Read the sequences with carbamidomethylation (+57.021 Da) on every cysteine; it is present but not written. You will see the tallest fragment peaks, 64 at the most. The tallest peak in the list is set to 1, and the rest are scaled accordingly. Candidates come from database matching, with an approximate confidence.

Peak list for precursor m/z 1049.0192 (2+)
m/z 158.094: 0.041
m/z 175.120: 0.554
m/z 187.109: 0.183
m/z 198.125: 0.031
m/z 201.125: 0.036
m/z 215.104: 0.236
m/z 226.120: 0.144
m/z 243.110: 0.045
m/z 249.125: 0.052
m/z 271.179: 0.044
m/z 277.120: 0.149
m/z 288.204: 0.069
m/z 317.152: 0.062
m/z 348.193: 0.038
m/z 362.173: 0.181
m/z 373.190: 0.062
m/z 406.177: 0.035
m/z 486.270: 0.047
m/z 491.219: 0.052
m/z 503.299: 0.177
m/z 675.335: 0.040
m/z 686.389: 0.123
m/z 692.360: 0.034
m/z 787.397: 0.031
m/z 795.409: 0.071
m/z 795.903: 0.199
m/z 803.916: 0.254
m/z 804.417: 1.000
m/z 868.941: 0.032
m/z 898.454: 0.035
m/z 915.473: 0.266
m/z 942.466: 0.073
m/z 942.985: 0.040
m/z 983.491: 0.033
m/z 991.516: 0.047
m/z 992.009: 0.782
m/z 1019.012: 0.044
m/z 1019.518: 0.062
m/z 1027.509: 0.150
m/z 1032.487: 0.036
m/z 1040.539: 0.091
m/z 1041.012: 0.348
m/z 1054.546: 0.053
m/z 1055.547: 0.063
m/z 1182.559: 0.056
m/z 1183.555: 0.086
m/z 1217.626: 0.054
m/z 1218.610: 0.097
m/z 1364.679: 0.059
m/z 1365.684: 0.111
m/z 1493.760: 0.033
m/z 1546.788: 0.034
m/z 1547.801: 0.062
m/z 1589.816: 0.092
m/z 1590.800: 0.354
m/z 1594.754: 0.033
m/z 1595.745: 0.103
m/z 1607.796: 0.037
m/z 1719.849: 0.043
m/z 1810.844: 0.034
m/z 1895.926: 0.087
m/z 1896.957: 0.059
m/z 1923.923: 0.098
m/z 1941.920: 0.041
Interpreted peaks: y1 +R 175.120, y2 +L 288.204, y4 +NT 503.299, y7 +PWE 915.473, y12++ 803.916, y15++ +VFE 991.516, b2 +DV 215.104, b3 +F 362.173, b4 +E 491.219, b9 1182.559, b12 +PWE 1594.754, y1-NH3 158.094, y2-NH3 271.179, y4-NH3 486.270, y7-NH3 898.454, y8-NH3 1054.546, y9-NH3 1217.626, y10-NH3 1364.679, y12-NH3 1589.816, y12-NH3++ 795.409, a2 187.109, int. PQF 373.190, int. PQFYR 692.360, y8-NH3 isotope 1055.547
Leading candidate: DVFEPQFYRPWENTLR
Confidence: almost certain, 99%
PTMs: none; Formula: C98H137N25O27; Monoisotopic mass: 2096.0116 Da; Precursor error: +5.8 ppm; Intensity explained: 36%; Bond coverage: 8 of 15; Measured neutral mass: 2096.024 Da; Residues the ladder does not order: P5-R9, P10-E12, N13-T14

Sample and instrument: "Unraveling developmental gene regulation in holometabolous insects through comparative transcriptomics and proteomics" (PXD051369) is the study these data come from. Sample origin: Bombyx mori. Conditions of this sample: material: whole animal; time: egg, freshly laid (white); stage: egg. The proteins were cleaved with trypsin. Instrument: Orbitrap Exploris 480; fragmentation: HCD.